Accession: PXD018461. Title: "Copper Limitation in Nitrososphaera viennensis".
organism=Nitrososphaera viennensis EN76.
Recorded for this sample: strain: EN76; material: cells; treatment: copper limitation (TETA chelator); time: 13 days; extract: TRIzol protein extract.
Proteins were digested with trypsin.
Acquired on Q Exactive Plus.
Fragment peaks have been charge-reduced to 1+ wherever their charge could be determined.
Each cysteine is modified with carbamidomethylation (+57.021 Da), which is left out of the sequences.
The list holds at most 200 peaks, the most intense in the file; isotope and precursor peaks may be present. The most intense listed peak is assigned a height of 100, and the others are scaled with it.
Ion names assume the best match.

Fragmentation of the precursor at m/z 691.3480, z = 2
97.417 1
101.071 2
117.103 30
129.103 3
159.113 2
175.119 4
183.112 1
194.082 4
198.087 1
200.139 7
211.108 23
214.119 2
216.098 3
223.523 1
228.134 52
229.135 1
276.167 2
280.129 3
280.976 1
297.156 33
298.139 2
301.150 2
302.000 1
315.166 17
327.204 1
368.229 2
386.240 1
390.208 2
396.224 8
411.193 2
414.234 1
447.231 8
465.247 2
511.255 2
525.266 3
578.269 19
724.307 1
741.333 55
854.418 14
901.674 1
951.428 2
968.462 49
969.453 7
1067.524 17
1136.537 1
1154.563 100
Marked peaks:
m/z 175.119: y1 +R
m/z 276.167: y2 +T
m/z 390.208: y3 +N
m/z 447.231: y4 +G
m/z 578.269: y5 +M
m/z 741.333: y6 +Y
m/z 854.418: y7 +I
m/z 968.462: y8 +N
m/z 1067.524: y9 +V
m/z 1154.563: y10 +S
m/z 228.134: b2 +VQ
m/z 315.166: b3 +S
m/z 414.234: b4 +V
m/z 724.307: y6-17
m/z 951.428: y8-17
m/z 525.266: y9-18(2+)
m/z 211.108: b2-17
m/z 297.156: b3-18
m/z 298.139: b3-17
m/z 396.224: b4-18
m/z 511.255: b5-17
m/z 200.139: a2
m/z 386.240: a4
m/z 198.087: internal QS-18
m/z 214.119: internal VN
m/z 216.098: internal QS
m/z 301.150: internal SVN
m/z 327.204: internal VNI
m/z 101.071: immonium Q
m/z 229.135: b2 M+1
First choice: VQSVNIYMGNTR
Chance of being right: 99%
Modified residues: none; Elemental formula: C58H96N18O19S; Precursor error: -0.4 ppm; Intensity explained: 87%; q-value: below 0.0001; Observed mass: 1380.681 Da; Residues the ladder does not order: V1-Q2